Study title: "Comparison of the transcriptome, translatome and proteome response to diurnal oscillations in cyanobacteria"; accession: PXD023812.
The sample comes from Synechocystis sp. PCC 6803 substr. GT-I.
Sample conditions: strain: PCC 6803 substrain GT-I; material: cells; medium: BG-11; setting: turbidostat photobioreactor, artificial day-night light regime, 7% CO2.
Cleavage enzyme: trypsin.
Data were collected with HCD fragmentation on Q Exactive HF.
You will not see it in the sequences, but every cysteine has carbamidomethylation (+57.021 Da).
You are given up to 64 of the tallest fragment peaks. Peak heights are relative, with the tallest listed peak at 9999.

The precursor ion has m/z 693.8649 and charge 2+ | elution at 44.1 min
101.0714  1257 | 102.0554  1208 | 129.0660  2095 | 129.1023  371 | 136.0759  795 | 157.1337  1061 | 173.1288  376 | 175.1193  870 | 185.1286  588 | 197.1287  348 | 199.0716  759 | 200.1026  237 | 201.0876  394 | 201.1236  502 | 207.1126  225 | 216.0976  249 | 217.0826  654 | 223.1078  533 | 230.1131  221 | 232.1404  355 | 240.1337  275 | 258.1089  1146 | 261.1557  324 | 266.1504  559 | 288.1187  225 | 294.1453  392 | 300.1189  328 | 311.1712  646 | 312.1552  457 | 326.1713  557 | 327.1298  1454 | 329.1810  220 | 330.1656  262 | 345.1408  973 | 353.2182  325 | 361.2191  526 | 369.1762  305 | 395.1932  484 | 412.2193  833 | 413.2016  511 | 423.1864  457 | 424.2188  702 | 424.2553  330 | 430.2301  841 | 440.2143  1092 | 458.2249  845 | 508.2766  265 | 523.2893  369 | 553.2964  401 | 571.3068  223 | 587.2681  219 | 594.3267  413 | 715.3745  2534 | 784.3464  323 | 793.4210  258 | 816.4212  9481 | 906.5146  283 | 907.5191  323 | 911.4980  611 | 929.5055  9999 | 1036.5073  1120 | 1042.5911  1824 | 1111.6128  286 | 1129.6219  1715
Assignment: GAESLLTN[Ammonia-loss]GSISVR (prob. 0.70) / another sequence or form (prob. 0.30)
Observed mass: 1385.715 Da
Fragment assignments:
m/z 929.51: y9+
m/z 816.42: y8+
m/z 715.37: y7+
m/z 129.07: b2+
m/z 1042.59: y10+
m/z 1129.62: y11+
m/z 327.13: b4-H2O+
m/z 101.07: a2+
m/z 102.06: immonium E
m/z 258.11: b3+
m/z 440.21: b5-H2O+
m/z 345.14: b4+
m/z 175.12: y1+
m/z 458.22: b5+
m/z 430.23: a5+
m/z 199.07: internal TN[Ammonia-loss]
m/z 217.08: internal ES
m/z 911.50: y9-H2O+
m/z 361.22: y3+
m/z 201.12: internal SL
m/z 312.16: internal LTN[Ammonia-loss]
m/z 553.30: b6-H2O+
m/z 201.09: internal AE
m/z 294.15: internal LTN[Ammonia-loss]-H2O
m/z 173.13: internal SL-CO
m/z 369.18: internal LTN[Ammonia-loss]G
m/z 1111.61: y11-H2O+
m/z 330.17: internal ESL
m/z 288.12: internal AES
m/z 571.31: b6+
m/z 230.11: a3+